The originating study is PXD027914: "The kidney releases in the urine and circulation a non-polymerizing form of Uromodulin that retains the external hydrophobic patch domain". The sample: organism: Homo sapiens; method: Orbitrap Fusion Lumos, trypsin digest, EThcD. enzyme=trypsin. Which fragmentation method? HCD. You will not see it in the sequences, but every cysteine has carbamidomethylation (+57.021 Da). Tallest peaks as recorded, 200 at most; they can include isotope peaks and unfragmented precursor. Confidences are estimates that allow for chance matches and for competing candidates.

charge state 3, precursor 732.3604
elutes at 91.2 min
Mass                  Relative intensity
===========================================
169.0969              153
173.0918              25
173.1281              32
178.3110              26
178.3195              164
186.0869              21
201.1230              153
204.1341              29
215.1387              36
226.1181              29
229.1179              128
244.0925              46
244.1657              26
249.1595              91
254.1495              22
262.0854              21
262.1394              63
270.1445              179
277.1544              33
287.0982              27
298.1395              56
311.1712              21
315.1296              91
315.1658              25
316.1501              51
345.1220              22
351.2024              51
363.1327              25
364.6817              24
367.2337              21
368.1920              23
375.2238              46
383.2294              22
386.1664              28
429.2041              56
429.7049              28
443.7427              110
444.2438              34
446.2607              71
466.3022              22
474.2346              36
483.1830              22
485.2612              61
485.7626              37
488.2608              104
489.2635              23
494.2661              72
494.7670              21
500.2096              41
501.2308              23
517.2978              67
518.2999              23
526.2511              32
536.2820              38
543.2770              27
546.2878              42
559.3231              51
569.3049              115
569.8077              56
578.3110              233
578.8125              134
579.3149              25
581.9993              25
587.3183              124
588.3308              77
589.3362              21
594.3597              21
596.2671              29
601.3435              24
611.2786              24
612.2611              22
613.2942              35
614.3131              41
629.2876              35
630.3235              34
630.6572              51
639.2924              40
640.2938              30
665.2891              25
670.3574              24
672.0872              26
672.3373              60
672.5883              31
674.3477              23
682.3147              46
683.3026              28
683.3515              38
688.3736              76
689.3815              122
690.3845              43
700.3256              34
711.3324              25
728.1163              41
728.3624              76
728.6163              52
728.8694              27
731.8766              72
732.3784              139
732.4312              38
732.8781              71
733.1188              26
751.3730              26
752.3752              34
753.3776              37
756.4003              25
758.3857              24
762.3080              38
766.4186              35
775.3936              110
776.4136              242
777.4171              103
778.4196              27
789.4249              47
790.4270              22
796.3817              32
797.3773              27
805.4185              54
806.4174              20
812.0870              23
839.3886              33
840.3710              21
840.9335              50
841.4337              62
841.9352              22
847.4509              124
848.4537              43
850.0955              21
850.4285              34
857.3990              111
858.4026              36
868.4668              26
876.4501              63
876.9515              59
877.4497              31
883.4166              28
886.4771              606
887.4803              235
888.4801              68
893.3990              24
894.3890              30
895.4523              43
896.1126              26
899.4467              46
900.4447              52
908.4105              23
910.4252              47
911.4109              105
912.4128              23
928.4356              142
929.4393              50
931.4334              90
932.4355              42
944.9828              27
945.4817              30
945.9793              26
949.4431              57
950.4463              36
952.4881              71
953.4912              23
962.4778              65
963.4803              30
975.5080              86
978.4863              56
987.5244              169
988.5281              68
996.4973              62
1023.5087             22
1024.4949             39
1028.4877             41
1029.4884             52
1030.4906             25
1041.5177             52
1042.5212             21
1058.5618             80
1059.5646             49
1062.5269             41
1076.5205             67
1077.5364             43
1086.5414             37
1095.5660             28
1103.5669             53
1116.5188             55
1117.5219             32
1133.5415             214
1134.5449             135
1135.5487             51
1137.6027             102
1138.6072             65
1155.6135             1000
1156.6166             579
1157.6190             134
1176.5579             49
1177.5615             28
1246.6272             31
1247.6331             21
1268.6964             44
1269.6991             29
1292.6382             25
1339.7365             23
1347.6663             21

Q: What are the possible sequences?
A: IYGPGVTCTIGNDASTAAALDK (99%)

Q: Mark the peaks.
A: y2+ 262.1394, y3+ 375.2238, y4+ 446.2607, y5+ 517.2978, y6+ 588.3308, y7+ 689.3815, y8+ 776.4136, y9+ 847.4509, y10+ 962.4778, y11+ 1076.5205, y12+ 1133.5415, y13+ 1246.6272, y14+ 1347.6663, b2+ 277.1544, b6+ 587.3183, b9+ 949.4431, b10+ 1062.5269, y12-NH3+ 1116.5188, b6-H2O+ 569.3049, b7-H2O+ 670.3574, a2+ 249.1595, a6+ 559.3231, internal PGV 254.1495, internal GND 287.0982, internal GPGV 311.1712, internal TAAA 315.1658, internal TCT-H2O 345.1220, internal TCT 363.1327, y5+ iso1 518.2999, y6+ iso1 589.3362, y7+ iso1 690.3845, y8+ iso1 777.4171, y8+ iso2 778.4196, y9+ iso1 848.4537, b9+ iso1 950.4463, y10+ iso1 963.4803, y12-NH3+ iso1 1117.5219, y12+ iso1 1134.5449, y12+ iso2 1135.5487, y13+ iso1 1247.6331
Likely interfering peptide: VESLNANEAIPATPTSIHFGK (3+), giving y2+ 204.1341, b2+ 229.1179, b3+ 316.1501, y3+ 351.2024, y4+ 488.2608, b5+ 543.2770, y5+ 601.3435, b6+ 614.3131, y6+ 688.3736, y7+ 789.4249, b8+ 857.3990, y8+ 886.4771, b9+ 928.4356, y9+ 987.5244, b10+ 1041.5177, y10+ 1058.5618, y11+ 1155.6135, y12+ 1268.6964, y13+ 1339.7365